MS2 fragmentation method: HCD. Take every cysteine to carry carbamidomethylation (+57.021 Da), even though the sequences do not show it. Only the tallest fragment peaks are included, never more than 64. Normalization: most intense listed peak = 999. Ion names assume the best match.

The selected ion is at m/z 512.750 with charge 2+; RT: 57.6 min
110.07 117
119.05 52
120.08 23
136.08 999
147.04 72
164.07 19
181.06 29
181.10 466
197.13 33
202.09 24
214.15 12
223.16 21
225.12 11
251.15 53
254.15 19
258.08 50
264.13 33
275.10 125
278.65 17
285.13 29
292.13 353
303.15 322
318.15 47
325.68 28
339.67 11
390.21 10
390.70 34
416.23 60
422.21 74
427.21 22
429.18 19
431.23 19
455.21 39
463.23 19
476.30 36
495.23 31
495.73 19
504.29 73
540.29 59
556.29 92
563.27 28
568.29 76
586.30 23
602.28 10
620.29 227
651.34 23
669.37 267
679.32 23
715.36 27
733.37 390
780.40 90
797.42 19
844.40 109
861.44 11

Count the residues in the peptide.
8 residues long.

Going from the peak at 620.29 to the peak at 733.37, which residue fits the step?
The gap is 113.08, which matches leucine or isoleucine (L/I), residue mass 113.08.

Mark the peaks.
ion	m/z
imm(Y)	136.08
y6	733.37
b2	292.13
y2	303.15
y6-CH4SO	669.37
y5	620.29
b2-NH3	275.10
imm(H)	110.07
y7-NH3	844.40
y5-CH4SO	556.29
y3	416.23
LH internal	251.15
LGM[Oxidation] internal	318.15
GM[Oxidation]LH internal	455.21
a2	264.13
y2-H2O	285.13
y4	563.27
imm(F)	120.08
LH-CO internal	223.16

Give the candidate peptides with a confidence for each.
YQLGM[Oxidation]LHF - 0.99

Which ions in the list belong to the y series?
y2, y3, y4, y5 and y6.

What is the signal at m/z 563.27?
Ion y4 is the peak at m/z 563.27: the last 4 residues (MLHF), charge 1+.

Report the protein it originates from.
Synaptotagmin-17 (SYT17, Q9BSW7), residues 183 to 190.